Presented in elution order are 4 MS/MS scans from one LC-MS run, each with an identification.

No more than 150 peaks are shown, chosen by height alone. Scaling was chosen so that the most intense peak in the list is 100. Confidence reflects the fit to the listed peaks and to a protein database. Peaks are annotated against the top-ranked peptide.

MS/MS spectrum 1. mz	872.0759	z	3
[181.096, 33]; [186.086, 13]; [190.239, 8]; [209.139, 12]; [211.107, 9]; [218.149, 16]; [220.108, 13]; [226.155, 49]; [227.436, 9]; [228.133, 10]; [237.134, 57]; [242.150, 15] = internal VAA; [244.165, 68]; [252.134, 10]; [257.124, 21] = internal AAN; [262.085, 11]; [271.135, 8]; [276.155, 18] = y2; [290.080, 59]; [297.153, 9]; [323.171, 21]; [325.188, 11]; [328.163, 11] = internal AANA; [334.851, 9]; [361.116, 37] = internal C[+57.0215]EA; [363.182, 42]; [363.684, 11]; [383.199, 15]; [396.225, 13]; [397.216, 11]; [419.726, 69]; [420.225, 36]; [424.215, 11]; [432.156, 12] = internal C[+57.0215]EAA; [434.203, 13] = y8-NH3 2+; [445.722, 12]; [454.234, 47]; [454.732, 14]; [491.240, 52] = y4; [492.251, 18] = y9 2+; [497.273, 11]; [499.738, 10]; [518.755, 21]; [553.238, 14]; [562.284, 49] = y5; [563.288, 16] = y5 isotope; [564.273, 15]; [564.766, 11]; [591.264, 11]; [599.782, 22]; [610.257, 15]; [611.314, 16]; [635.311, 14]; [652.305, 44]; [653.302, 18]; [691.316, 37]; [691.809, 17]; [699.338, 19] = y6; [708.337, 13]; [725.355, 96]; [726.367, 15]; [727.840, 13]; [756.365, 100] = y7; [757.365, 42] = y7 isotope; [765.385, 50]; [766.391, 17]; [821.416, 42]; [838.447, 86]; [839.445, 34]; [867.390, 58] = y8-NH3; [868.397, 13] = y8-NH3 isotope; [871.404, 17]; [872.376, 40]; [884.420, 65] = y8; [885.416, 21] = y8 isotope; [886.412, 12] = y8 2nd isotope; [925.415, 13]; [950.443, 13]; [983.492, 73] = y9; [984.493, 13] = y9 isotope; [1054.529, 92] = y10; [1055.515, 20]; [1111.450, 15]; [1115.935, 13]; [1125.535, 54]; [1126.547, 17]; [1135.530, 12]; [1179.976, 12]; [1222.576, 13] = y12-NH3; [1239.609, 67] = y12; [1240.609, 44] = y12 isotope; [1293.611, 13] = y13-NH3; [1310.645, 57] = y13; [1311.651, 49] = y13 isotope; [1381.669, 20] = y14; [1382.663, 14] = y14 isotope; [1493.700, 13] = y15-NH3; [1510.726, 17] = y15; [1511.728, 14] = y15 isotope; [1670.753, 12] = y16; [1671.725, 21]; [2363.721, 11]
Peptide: [+42.0106]-M[+15.9949]VAAATNNLC[+57.0215]EAANAAVQGHASQEK, strong, 90%

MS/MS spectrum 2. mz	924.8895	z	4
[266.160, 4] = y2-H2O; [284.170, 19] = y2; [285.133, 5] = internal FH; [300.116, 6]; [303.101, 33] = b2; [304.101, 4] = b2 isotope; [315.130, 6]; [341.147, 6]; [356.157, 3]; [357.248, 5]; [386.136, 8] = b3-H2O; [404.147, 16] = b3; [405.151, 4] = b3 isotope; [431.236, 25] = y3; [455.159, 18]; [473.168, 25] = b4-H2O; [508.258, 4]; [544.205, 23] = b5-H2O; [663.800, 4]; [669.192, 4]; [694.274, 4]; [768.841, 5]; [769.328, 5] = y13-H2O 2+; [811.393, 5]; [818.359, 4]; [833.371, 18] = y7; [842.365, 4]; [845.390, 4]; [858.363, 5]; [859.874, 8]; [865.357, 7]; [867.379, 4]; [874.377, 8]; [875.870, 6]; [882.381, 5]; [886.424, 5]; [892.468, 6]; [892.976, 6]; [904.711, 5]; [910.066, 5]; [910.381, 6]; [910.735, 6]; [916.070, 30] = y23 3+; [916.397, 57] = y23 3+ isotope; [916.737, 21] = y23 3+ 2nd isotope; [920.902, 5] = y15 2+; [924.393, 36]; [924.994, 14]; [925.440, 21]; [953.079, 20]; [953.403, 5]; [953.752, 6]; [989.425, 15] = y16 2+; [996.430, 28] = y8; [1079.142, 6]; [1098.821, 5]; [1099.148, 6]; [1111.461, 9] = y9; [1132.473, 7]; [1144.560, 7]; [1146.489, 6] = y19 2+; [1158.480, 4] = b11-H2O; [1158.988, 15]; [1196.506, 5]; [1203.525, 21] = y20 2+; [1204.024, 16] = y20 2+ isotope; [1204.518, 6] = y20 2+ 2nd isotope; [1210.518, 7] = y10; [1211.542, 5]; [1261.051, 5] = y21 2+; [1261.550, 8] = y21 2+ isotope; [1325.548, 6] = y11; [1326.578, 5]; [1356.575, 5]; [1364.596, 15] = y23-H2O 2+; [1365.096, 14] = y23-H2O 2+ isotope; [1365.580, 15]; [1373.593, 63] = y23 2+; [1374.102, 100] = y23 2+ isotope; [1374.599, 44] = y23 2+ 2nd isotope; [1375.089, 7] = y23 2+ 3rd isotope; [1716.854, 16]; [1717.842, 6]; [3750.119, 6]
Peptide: [+42.0106]-METSASSSQPQDNSQVHRETEDVDYGETDFHK, strong, 90%

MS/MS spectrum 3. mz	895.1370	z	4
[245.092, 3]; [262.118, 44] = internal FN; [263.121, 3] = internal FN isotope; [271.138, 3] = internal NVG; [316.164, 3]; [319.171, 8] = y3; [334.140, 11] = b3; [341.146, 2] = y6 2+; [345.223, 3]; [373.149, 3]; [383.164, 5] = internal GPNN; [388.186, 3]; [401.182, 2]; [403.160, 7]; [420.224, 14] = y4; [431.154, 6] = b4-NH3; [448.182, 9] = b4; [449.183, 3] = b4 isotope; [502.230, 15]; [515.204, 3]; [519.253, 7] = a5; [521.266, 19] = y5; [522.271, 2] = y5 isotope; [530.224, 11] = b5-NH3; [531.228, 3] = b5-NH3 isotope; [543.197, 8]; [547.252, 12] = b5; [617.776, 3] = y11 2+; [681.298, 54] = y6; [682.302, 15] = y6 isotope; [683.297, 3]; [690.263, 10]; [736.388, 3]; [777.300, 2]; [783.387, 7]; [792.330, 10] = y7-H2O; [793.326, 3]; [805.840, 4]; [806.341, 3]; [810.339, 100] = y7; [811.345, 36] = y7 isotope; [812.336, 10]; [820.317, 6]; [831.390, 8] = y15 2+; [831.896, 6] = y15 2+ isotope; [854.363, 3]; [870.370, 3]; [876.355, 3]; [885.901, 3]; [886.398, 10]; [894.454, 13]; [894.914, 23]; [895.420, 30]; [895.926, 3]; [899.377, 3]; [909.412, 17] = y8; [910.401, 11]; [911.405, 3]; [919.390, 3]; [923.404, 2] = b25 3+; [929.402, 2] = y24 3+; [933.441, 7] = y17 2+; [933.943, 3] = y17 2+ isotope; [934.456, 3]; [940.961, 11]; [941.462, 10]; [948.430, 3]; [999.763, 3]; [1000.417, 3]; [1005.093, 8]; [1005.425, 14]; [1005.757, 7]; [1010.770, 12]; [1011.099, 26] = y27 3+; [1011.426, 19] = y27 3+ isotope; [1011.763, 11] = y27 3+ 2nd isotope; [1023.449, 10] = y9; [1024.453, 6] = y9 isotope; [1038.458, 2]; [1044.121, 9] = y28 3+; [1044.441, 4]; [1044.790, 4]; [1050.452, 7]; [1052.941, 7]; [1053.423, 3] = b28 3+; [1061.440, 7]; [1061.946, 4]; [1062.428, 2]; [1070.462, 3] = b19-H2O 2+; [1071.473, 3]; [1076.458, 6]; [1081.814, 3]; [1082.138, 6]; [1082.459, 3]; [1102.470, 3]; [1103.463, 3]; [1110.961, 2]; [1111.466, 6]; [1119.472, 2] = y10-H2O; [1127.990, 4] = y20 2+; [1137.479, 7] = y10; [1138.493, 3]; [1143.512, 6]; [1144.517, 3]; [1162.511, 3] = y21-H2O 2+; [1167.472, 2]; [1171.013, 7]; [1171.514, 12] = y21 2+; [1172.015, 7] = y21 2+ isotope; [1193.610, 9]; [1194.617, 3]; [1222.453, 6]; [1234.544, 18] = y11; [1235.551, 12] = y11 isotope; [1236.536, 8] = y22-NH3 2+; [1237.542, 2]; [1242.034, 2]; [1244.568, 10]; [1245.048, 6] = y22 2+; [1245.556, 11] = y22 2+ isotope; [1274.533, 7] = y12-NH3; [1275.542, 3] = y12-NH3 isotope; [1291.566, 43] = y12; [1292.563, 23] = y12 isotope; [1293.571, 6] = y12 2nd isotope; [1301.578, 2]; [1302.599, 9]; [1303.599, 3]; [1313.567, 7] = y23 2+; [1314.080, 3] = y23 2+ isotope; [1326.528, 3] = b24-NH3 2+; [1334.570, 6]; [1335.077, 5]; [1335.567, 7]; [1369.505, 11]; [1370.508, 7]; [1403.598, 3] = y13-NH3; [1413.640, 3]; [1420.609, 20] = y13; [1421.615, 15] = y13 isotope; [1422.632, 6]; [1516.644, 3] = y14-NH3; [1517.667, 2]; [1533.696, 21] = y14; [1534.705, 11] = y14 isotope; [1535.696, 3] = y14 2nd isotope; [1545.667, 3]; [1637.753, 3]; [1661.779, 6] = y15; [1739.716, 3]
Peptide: GEFNVGSTC[+57.0215]HFSC[+57.0215]DNGFKLEGPNNVEC[+57.0215]TTSGR, very strong, 99%

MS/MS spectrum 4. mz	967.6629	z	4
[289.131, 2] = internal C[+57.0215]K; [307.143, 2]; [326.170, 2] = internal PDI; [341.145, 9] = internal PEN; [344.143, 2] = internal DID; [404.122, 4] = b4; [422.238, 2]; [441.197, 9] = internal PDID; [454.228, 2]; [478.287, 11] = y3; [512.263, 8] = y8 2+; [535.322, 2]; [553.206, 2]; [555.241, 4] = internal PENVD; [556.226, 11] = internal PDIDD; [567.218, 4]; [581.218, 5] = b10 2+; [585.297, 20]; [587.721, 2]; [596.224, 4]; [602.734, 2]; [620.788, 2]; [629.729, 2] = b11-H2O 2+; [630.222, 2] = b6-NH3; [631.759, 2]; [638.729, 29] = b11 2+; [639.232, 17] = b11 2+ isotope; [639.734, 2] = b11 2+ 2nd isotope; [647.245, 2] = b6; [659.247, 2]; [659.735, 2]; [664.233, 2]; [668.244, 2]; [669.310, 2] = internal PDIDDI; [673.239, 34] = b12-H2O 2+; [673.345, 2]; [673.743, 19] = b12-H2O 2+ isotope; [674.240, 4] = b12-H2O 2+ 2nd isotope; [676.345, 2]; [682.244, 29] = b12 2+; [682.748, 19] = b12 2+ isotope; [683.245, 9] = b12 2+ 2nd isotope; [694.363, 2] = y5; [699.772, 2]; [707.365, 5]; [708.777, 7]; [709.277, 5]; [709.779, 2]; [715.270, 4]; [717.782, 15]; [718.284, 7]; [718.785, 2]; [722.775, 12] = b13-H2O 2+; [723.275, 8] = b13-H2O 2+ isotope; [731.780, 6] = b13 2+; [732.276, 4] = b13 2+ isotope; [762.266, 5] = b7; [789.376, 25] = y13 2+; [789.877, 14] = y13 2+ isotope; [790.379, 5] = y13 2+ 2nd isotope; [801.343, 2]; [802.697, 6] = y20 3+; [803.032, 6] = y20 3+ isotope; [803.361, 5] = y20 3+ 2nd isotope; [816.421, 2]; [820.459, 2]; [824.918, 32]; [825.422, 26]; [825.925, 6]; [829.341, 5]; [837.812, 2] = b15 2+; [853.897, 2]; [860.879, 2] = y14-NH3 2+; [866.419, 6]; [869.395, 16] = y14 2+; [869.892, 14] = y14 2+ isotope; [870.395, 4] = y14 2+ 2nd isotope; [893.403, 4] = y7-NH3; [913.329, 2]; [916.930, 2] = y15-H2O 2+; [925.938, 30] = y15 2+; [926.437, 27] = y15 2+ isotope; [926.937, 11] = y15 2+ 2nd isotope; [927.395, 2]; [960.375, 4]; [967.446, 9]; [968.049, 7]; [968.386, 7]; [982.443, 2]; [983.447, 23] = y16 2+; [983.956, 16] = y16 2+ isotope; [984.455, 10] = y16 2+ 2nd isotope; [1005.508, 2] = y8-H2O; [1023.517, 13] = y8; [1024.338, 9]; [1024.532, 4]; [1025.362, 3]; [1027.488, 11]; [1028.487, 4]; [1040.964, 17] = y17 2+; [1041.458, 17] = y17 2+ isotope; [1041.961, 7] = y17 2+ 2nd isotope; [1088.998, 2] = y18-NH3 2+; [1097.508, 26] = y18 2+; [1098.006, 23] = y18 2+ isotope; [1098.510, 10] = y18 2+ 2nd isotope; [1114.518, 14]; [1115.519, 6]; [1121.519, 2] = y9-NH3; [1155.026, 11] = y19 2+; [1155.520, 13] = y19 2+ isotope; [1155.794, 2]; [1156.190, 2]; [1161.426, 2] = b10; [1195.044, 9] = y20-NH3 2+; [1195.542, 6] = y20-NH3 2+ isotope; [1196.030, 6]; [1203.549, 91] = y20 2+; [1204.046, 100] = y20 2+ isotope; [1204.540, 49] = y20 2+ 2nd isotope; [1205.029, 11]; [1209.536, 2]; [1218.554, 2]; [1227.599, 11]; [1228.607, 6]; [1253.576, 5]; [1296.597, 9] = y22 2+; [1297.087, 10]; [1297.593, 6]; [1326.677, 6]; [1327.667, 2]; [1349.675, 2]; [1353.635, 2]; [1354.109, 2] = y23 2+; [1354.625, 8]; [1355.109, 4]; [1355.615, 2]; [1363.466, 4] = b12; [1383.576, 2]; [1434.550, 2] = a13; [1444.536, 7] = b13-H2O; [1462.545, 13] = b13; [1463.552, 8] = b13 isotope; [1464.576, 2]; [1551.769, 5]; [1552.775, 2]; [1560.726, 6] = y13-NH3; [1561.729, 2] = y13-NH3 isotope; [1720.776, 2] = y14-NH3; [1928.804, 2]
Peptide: GDAC[+57.0215]KDDFDHDSVPDIDDIC[+57.0215]PENVDISETDFRR, very strong, 99%

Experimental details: This sample is of Homo sapiens origin. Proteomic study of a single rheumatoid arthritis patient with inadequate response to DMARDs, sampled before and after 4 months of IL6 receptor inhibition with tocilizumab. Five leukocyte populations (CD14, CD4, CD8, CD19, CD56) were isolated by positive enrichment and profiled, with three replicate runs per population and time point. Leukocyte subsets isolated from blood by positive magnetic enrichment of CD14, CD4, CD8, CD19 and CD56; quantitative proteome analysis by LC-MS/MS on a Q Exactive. Proteolytic enzyme: trypsin. Fragmentation used: HCD.